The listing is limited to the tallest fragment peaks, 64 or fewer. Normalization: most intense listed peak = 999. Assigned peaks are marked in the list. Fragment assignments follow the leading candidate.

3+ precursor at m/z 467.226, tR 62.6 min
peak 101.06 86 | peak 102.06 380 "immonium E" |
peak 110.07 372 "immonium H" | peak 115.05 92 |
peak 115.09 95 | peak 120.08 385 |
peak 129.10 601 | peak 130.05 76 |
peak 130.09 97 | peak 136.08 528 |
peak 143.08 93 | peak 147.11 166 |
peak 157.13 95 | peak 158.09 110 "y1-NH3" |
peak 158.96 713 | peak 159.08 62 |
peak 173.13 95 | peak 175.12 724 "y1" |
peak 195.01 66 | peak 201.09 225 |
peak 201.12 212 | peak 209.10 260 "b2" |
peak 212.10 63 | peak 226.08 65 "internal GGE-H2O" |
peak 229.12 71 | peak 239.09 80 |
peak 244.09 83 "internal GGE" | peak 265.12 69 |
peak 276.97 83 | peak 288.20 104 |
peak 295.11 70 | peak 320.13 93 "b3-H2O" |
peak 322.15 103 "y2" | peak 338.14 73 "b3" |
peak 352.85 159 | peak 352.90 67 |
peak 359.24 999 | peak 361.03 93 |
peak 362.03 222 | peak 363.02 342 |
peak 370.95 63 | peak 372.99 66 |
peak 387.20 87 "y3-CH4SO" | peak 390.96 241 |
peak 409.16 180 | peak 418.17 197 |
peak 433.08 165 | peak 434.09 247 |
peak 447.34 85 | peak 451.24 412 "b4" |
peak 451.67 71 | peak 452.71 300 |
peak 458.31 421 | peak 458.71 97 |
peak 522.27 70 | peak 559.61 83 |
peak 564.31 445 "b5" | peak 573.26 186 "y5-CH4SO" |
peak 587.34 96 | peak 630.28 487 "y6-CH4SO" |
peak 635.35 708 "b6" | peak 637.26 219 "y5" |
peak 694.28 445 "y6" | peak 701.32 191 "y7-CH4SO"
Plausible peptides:
#1 HAELLAAGGEEM[Oxidation]R, probability 99%
Monoisotopic mass: 1398.6562 Da
Bond coverage: 9 of 12
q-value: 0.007
Measured neutral mass: 1398.656 Da

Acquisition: Species: Arabidopsis thaliana. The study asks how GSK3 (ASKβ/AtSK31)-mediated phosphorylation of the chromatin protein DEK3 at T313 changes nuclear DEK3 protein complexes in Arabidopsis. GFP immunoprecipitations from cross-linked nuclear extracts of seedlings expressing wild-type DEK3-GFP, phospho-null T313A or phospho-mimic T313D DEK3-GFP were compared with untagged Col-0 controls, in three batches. Protease: trypsin. The mass spectrometer used was Q Exactive, with HCD as the fragmentation method.